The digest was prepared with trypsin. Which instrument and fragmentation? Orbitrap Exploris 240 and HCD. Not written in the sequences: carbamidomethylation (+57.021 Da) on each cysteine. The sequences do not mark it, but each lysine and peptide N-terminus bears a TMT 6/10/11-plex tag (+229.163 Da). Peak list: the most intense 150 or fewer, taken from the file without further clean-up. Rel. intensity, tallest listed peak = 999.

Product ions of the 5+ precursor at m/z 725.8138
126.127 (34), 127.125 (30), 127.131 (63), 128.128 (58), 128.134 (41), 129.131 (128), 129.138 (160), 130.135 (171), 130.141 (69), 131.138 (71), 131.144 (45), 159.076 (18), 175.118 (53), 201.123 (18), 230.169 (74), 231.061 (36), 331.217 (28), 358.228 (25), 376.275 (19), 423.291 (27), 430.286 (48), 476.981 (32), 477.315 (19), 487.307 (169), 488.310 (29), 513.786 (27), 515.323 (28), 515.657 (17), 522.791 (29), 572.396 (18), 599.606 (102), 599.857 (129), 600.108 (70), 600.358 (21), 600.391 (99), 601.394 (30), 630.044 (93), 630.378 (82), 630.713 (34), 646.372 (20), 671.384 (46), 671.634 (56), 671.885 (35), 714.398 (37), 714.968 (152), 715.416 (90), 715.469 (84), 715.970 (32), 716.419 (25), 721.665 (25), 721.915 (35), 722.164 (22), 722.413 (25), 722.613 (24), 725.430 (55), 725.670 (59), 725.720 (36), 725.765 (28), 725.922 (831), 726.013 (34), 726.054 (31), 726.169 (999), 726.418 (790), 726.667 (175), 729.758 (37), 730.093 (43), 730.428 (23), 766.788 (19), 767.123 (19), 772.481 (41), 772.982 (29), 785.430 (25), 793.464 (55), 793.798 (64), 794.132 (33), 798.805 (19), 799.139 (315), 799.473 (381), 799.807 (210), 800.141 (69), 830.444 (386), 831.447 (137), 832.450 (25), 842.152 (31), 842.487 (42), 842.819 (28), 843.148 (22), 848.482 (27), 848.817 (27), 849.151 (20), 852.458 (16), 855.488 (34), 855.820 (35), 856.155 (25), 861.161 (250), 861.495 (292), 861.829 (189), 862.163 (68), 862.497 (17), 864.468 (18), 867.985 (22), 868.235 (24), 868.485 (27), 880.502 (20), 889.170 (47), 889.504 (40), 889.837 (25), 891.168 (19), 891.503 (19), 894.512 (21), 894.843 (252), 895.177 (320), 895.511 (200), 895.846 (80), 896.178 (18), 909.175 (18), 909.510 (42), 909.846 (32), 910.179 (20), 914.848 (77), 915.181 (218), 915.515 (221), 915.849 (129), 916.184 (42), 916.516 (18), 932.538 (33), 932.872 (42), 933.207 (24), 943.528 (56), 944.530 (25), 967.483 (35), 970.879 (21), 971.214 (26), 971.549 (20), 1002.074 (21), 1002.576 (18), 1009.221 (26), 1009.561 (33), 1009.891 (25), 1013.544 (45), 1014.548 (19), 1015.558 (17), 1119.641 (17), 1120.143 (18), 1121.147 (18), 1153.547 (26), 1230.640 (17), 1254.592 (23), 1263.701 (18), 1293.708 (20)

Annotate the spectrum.
175.118 [y1 +R] | 423.291 [y5(2+)] | 714.968 [y8(2+) +KPE] | 476.981 [y8(3+)] | 772.481 [y9(2+) +D] | 515.323 [y9(3+)] | 894.512 [y11(2+) +ED] | 766.788 [y15(3+)] | 799.139 [y16(3+) +P] | 842.152 [y17(3+) +E] | 861.161 [y18(3+) +G] | 894.843 [y19(3+) +T] | 932.538 [y20(3+) +L] | 970.879 [y21(3+) +D] | 1009.221 [y22(3+) +D] | 331.217 [b1 +T] | 430.286 [b2 +V] | 487.307 [b3 +G] | 600.391 [b4 +I] | 715.416 [b5 +D] | 830.444 [b6 +D] | 943.528 [b7 +L] | 1230.640 [b10 +TGE] | 572.396 [a4] | 159.076 [internal-TG] | 201.123 [internal-TV] | 231.061 [internal-DD] | 230.169 [tag ion] | 126.127 [reporter ion] | 127.125 [reporter ion] | 127.131 [reporter ion] | 128.128 [reporter ion] | 128.134 [reporter ion] | 129.131 [reporter ion] | 129.138 [reporter ion] | 130.135 [reporter ion] | 130.141 [reporter ion] | 131.138 [reporter ion] | 131.144 [reporter ion] | 477.315 [y8(3+) isotope] | 488.310 [b3 isotope] | 515.657 [y9(3+) isotope] | 601.394 [b4 isotope] | 715.469 [y8(2+) isotope] | 715.970 [y8(2+) 2nd isotope] | 716.419 [b5 isotope] | 767.123 [y15(3+) isotope] | 772.982 [y9(2+) isotope] | 799.473 [y16(3+) isotope] | 799.807 [y16(3+) 2nd isotope] | 800.141 [y16(3+) 3rd isotope] | 831.447 [b6 isotope] | 832.450 [b6 2nd isotope] | 842.487 [y17(3+) isotope] | 842.819 [y17(3+) 2nd isotope] | 843.148 [y17(3+) 3rd isotope] | 861.495 [y18(3+) isotope] | 861.829 [y18(3+) 2nd isotope] | 862.163 [y18(3+) 3rd isotope] | 895.177 [y19(3+) isotope] | 895.511 [y19(3+) 2nd isotope] | 895.846 [y19(3+) 3rd isotope] | 932.872 [y20(3+) isotope] | 933.207 [y20(3+) 2nd isotope] | 944.530 [b7 isotope] | 971.214 [y21(3+) isotope] | 971.549 [y21(3+) 2nd isotope] | 1009.561 [y22(3+) isotope] | 1009.891 [y22(3+) 2nd isotope]

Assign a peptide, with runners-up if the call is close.
TVGIDDLTGEPLIQREDDKPETVIKR [99%]